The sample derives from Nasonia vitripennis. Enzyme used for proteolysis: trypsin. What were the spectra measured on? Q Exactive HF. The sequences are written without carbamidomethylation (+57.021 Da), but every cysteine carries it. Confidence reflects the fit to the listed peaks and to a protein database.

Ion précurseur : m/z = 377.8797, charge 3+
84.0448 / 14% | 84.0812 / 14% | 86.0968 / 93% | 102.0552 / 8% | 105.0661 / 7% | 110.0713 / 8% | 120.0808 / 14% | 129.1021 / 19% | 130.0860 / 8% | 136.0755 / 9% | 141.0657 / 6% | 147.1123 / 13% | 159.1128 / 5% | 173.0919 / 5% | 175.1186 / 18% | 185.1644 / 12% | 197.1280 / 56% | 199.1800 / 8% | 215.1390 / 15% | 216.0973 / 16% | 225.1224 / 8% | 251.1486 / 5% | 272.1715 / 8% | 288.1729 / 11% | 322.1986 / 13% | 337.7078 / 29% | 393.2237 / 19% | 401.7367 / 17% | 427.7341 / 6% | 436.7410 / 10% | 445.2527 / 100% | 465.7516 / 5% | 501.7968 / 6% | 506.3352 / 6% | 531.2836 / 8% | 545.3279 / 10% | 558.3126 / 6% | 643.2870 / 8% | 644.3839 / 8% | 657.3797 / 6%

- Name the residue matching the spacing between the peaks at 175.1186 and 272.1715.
  Measured gap 97.0529 versus residue mass 97.0528: a match to proline (P).

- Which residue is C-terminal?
  Arginine (R)

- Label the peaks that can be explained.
  175.1186: y1 +R, 272.1715: y2 +P, 288.1729: y4++ +FR, 337.7078: y5++ +V, 401.7367: y6++ +Q, 445.2527: y7++ +S, 501.7968: y8++ +L, 558.3126: y4-NH3, 657.3797: y5-NH3, 393.2237: y6-NH3++, 436.7410: y7-NH3++, 225.1224: b2-H2O, 102.0552: a1, 215.1390: a2, 216.0973: SQ internal, 84.0448: E-H2O immonium, 86.0968: L/I immonium, 120.0808: F immonium

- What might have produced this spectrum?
  ELSQVFRPR [0.99]

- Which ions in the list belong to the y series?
  y1, y2, y4, y5, y6, y7 and y8.